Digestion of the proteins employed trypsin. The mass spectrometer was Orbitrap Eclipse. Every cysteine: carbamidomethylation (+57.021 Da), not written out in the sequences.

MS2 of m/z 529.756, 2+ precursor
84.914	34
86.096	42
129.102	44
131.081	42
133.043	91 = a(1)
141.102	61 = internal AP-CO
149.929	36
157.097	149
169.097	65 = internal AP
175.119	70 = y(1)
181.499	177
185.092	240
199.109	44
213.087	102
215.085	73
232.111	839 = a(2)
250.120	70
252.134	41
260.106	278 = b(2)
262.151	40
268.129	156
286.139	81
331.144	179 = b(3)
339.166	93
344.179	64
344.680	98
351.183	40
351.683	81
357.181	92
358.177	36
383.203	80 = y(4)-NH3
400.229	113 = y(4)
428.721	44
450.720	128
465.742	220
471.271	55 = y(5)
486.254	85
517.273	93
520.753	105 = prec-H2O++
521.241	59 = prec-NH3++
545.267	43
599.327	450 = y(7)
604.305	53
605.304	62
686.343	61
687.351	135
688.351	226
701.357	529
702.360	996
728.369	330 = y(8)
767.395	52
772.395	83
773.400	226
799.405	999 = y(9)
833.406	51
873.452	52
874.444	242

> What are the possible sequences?
CVAEAGAPAGR, 99%

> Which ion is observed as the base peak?
The peak at m/z 799.405 is y(9): the last 9 residues (AEAGAPAGR), charge 1+.

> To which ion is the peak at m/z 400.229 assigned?
The m/z 400.229 peak is y(4), meaning the last 4 residues (PAGR), charge 1+.

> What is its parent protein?
SAG-related sequence SRS34A (SRS34A, A0A125YIJ3), residues 124 to 134.

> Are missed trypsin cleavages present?
Missed sites: 0.